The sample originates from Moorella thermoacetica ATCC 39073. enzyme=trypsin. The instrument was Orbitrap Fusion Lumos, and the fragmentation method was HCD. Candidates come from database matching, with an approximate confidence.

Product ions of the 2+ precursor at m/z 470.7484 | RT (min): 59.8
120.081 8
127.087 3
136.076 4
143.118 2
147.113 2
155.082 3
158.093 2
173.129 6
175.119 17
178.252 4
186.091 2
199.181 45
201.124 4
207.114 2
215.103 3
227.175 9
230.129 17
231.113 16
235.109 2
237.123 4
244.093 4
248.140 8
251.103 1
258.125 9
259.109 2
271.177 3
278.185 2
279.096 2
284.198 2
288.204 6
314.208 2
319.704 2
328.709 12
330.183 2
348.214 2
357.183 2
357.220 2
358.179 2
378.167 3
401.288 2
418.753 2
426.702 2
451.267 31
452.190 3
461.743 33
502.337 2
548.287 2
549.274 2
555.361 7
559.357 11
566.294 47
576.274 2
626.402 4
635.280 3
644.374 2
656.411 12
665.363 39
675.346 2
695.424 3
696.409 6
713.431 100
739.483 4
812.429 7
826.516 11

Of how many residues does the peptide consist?
A total of 7 residues.

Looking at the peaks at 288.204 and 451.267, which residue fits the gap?
Observed 163.063, residue mass 163.063, matched to tyrosine (Y).

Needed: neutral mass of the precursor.
939.482 Da [(m/z − 1.00728) × 2].

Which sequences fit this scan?
1) QFVDYLR (prob. 99%)

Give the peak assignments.
120.081: imm F; 136.076: imm Y; 158.093: y1-NH3; 175.119: y1; 215.103: int. VD; 248.140: a2; 251.103: int. DY-CO; 258.125: b2-H2O; 259.109: b2-NH3; 271.177: y2-NH3; 279.096: int. DY; 288.204: y2; 358.179: b3-NH3; 378.167: int. VDY; 451.267: y3; 461.743: precursor-H2O²⁺; 548.287: y4-H2O; 566.294: y4; 635.280: b5-H2O; 665.363: y5; 812.429: y6
Another precursor seems to contribute: IIGPGTLLR (2+, m/z 470.30): 227.175: b2; 284.198: b3; 401.288: y3; 502.337: y4; 559.357: y5; 656.411: y6; 713.431: y7; 826.516: y8